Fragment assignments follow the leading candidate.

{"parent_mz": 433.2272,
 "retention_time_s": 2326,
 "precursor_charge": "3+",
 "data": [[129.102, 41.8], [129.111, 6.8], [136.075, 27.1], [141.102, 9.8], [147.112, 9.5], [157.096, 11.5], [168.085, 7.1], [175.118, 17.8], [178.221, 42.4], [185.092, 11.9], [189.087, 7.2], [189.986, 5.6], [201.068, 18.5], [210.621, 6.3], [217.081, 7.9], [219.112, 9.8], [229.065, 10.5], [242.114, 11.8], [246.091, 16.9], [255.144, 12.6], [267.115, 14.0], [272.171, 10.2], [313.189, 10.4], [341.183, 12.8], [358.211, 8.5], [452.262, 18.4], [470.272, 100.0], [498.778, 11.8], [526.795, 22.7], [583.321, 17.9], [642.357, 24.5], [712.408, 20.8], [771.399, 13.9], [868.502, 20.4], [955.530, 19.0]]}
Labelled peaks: 175.118 y1, 272.171 y2, 470.272 y4, 712.408 y5, 868.502 y7, 955.530 y8, 526.795 y9++, 246.091 b2, 255.144 y2-NH3, 452.262 y4-H2O, 229.065 b2-NH3, 129.102 int. GV-CO, 157.096 int. GV, 185.092 int. PS, 242.114 int. PSG, 341.183 int. PSGV, 583.321 int. PSGVK[+114.0429]
Best match: MNPSGVK[+114.0429]PTPR
Estimated confidence: 99%
Modifications: a diglycine remnant of ubiquitin on K7
Precursor mass error: -0.8 ppm
Share of listed intensity explained: 61%
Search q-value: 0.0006
Protein: Kelch domain-containing protein 4 (KLHDC4, Q8TBB5)
Order taken from the database: M1-N2, G5-V6, P8-T9

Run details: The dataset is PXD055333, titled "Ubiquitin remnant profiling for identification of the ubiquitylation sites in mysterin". Organism of origin: Homo sapiens. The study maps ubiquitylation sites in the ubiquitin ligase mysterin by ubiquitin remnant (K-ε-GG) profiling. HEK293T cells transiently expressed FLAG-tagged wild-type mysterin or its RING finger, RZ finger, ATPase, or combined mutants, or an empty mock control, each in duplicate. The sample: strain: HEK293T; material: cells; genotype: mysterin wild type overexpression; extract: K-ε-GG ubiquitin remnant peptide enrichment. Proteolysis: trypsin. How were the spectra acquired? On Orbitrap Fusion Lumos, using HCD.